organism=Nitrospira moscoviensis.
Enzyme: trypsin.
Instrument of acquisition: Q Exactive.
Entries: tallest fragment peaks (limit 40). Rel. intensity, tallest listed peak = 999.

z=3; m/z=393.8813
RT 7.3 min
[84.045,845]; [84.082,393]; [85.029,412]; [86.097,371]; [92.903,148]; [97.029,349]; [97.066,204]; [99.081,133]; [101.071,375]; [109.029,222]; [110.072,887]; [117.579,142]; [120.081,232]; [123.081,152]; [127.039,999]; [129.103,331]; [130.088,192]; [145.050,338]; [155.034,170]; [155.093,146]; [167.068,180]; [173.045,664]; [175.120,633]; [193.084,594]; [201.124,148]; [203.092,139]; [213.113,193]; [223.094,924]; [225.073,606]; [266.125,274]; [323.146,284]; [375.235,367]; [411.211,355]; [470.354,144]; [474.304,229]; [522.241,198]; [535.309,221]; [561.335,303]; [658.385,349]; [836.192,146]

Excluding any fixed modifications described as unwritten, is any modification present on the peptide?
No, none.

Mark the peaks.
175.12 is y1 +R, 375.24 is y3 +TV, 474.30 is y4 +V, 561.34 is y5 +S, 658.39 is y6 +P, 266.13 is b2 +HQ, 323.15 is b3 +G, 522.24 is b5 +AQ, 84.05 is immonium Q-NH3, 101.07 is immonium Q, 110.07 is immonium H

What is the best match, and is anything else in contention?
{"HQGAQPSVTVR": "99%"}

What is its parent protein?
Small ribosomal subunit protein bS16 (rpsP, A0A0K2GGK0), residues 61 to 71.